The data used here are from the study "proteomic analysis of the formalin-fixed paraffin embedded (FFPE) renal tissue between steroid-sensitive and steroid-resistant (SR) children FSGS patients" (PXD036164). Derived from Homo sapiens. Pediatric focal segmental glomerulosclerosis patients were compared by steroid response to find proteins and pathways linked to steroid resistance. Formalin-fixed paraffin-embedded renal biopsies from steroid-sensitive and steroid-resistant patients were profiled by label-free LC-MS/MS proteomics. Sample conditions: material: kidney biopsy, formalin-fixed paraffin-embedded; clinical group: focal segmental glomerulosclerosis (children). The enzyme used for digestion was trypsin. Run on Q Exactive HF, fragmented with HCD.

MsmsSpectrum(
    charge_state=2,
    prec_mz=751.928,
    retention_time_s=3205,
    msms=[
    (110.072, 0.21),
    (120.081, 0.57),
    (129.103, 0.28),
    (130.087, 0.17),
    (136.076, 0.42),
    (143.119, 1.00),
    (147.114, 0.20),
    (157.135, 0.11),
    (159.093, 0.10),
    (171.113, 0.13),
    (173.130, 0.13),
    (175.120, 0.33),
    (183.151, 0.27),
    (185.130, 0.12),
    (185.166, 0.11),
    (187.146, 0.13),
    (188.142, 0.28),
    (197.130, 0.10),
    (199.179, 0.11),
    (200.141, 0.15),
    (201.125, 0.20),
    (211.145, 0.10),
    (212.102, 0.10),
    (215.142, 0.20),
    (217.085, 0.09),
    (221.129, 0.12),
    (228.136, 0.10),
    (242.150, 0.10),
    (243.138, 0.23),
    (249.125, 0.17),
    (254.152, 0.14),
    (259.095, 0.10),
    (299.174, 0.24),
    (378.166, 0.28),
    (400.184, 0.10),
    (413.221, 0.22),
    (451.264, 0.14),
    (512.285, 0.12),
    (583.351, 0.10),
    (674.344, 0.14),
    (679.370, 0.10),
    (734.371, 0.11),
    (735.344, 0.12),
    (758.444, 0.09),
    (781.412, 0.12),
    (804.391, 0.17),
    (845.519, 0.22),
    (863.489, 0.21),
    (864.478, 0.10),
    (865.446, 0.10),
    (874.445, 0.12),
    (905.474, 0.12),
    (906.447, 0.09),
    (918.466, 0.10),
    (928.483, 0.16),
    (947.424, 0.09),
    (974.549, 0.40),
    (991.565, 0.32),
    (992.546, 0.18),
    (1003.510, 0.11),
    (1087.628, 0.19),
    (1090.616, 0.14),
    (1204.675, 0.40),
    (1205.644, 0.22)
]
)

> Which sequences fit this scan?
{"[+57.0215]-LQNVQIALDYLR": "90%"}

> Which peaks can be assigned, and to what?
136.076	imm. Y
143.119	a1
171.113	b1
175.120	y1
299.174	b2
413.221	b3
451.264	y3
512.285	b4
679.370	y5
863.489	y7
974.549	y8-NH3
991.565	y8
1090.616	y9
1204.675	y10

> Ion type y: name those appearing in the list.
y1, y3, y5, y7, y8, y9 and y10.

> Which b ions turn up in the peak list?
b1, b2, b3 and b4.